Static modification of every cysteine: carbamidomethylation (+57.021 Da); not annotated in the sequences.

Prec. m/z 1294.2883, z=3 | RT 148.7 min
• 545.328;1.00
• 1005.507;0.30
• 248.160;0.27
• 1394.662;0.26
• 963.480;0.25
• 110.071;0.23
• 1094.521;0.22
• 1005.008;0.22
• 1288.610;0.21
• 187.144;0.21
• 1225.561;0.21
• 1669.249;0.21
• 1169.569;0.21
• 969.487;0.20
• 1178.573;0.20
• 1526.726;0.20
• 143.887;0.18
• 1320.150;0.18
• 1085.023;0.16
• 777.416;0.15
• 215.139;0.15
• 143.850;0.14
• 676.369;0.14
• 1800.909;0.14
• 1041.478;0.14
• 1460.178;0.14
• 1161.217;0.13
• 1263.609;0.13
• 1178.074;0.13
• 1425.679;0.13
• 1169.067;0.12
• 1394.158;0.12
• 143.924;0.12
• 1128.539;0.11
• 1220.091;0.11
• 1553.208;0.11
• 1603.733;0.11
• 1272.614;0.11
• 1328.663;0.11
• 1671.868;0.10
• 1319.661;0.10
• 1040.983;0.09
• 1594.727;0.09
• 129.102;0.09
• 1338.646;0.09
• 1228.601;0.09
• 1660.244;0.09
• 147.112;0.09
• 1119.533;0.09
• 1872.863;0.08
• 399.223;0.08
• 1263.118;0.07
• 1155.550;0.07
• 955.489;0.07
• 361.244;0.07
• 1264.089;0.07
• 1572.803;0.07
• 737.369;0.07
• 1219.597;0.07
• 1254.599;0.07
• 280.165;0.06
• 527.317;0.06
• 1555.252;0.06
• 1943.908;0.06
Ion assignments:
  147.112 y1+ +K
  248.160 y2+ +T
  361.244 y3+ +I
  545.328 y5+ +PS
  676.369 y6+ +M
  777.416 y7+ +T
  963.480 y9+ +GE
  1094.521 y10+ +M
  1225.561 y11+ +M
  1338.646 y12+ +L
  1425.679 y13+ +S
  1526.726 y14+ +T
  1872.863 y17+ +CSV
  1943.908 y18+ +A
  1040.983 y19++ +H
  215.139 b2+ +TL
  737.369 b14++
  1572.803 b15+ +V
  1671.868 b16+ +V
  1800.909 b17+ +E
  969.487 b18++ +H
  1005.008 b19++ +A
  1085.023 b20++ +C
  1128.539 b21++ +S
  1178.074 b22++ +V
  1228.601 b23++ +T
  1328.663 b25++ +SL
  129.102 y1-H2O+
  527.317 y5-H2O+
  1119.533 b21-H2O++
  1169.067 b22-H2O++
  1169.569 b22-NH3++
  1219.597 b23-H2O++
  1220.091 b23-NH3++
  1263.118 b24-H2O++
  1263.609 b24-NH3++
  1319.661 b25-H2O++
  1320.150 b25-NH3++
  1594.727 b30-NH3++
  1660.244 b31-NH3++
  187.144 a2+
  1288.610 precursor-NH3+++
  399.223 internal-PSIT
  110.071 H immonium
  1005.507 b19++ iso1
  1041.478 y19++ iso1
  1178.573 b22++ iso1
Rank 1: TLADAEGDVFRGLQVVEHACSVTSLMMGETMPSITK
Assignment confidence: 0.99
Close rivals: none found
Molecular formula: C164H270N44O56S4
Monoisotopic mass: 3879.8515 Da
Matched intensity: 78%
Organism: Homo sapiens
Residues whose order the peaks leave open: T1-L2, A3-Q14, G28-E29, P32-S33

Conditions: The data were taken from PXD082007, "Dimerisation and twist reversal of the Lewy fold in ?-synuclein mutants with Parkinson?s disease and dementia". The material is from Homo sapiens. Conditions of this sample: material: brain; extract: sarkosyl-insoluble fraction; method: label-free LC-MS/MS, Q Exactive Plus. Proteolytic enzyme: trypsin. The experiment used HCD for fragmentation.